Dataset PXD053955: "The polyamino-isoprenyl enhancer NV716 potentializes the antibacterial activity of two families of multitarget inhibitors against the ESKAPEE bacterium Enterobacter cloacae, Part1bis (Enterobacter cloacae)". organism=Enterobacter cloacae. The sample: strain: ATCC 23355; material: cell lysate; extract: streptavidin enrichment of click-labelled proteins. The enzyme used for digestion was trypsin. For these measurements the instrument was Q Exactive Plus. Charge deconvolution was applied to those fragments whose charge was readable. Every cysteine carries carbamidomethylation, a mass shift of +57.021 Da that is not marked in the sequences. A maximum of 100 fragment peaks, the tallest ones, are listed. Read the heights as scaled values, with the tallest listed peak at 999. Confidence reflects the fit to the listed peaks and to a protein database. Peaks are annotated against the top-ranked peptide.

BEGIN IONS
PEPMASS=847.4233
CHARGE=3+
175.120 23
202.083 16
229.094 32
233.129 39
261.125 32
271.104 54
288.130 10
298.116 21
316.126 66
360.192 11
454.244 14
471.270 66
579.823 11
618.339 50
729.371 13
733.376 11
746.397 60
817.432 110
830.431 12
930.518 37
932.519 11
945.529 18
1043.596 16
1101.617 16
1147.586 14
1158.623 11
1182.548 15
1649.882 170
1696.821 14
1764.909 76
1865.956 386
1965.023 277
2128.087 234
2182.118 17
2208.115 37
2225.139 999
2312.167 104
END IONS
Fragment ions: {"y1": 175.12, "internal NS": 202.08, "b3": 229.09, "internal PY-CO": 233.13, "internal PY": 261.13, "a4": 288.13, "b4-H2O": 298.12, "b4": 316.13, "internal PYV": 360.19, "y4-NH3": 454.24, "y4": 471.27, "y5": 618.34, "y6-NH3": 729.37, "y6": 746.40, "y7": 817.43, "y8": 930.52, "y9": 1043.60, "y20-H2O++": 1147.59, "y14": 1649.88, "y15": 1764.91, "y16": 1865.96, "y17": 1965.02, "y18": 2128.09, "y19-NH3": 2208.12, "y19": 2225.14, "y20": 2312.17}
Ranked matches:
1. GGNSPYVTDAYRDTLLAQFPQAR - confident
Modified residues: none
Formula: C112H170N32O36
Mass error: +1.0 ppm
Backbone bonds with an ion: 14 of 22
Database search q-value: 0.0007
Precursor neutral mass: 2539.248 Da
Residues whose order the peaks leave open: G1-N3, A10-T14, P20-A22